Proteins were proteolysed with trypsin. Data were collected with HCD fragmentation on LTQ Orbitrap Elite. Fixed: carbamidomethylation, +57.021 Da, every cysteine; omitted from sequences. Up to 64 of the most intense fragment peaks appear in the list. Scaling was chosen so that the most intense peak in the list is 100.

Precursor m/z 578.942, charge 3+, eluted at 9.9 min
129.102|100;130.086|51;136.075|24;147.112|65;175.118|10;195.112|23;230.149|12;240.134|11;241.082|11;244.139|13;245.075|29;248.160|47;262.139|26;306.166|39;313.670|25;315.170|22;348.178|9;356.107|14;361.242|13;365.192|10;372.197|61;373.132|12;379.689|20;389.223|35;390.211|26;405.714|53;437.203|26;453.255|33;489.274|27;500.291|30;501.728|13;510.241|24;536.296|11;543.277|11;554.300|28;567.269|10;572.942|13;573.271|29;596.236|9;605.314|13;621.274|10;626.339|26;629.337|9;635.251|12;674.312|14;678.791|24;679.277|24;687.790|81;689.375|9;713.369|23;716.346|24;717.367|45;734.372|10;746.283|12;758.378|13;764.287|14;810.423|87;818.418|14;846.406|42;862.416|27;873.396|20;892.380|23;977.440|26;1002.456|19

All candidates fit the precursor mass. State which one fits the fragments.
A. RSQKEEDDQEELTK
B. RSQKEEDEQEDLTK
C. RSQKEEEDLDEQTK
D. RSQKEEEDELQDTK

B
For the b and y ions, the match counts are 15 for A, 18 for B, 12 for C and 12 for D.

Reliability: 99%
Fragment ions: [(147.112, "y1"), (248.160, "y2"), (361.242, "y3"), (605.314, "y5"), (862.416, "y7"), (977.440, "y8"), (244.139, "b2"), (372.197, "b3"), (500.291, "b4"), (629.337, "b5"), (315.170, "b5(2+)"), (758.378, "b6"), (379.689, "b6(2+)"), (873.396, "b7"), (437.203, "b7(2+)"), (1002.456, "b8"), (501.728, "b8(2+)"), (687.790, "b11(2+)"), (129.102, "y1-H2O"), (130.086, "y1-NH3"), (230.149, "y2-H2O"), (716.346, "y6-NH3"), (306.166, "b5-H2O(2+)"), (621.274, "b10-H2O(2+)"), (678.791, "b11-H2O(2+)"), (679.277, "b11-NH3(2+)"), (572.942, "parent-H2O(3+)"), (573.271, "parent-NH3(3+)"), (245.075, "internal-ED"), (373.132, "internal-DEQ")]